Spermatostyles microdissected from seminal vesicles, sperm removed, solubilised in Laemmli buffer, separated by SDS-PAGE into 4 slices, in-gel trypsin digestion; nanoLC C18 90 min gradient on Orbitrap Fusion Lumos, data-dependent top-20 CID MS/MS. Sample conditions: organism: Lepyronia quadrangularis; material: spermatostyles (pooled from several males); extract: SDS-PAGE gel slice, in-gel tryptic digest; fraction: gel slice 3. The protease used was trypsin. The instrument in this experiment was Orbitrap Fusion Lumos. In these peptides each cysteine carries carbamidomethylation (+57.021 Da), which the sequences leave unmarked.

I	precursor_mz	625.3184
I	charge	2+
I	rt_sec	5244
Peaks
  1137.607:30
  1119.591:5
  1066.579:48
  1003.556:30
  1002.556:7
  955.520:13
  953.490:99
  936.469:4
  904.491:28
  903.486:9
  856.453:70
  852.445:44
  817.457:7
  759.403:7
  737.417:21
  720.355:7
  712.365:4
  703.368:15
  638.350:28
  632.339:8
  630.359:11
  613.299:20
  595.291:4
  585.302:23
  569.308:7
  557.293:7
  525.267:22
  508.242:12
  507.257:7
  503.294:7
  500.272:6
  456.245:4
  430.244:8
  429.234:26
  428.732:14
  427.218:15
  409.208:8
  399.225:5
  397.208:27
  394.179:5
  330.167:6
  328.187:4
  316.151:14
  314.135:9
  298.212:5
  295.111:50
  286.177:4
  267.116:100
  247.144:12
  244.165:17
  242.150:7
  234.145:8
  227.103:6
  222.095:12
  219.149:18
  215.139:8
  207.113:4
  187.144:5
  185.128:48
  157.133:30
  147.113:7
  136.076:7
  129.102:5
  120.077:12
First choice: MYVPQ[Deamidated]SLWPK [99%]
Formula: C60H88N12O15S; Theoretical neutral mass: 1248.6213 Da; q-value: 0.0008; Protein: Multifunctional fusion protein (g.33760, A0A1B6GJ23); Observed mass: 1248.622 Da
Peaks accounted for: y1-H2O (129.10) | Y immonium (136.08) | y1 (147.11) | y2 (244.17) | a2 (267.12) | b2 (295.11) | int(PQ[Deamidated]S) (314.14) | int(Q[Deamidated]SL) (330.17) | b3 (394.18) | int(PQ[Deamidated]SL) (427.22) | y7^2 (428.73) | y3 (430.24) | int(PQ[Deamidated]SLW) (613.30) | y5 (630.36) | y6 (759.40) | y7 (856.45) | y8 (955.52)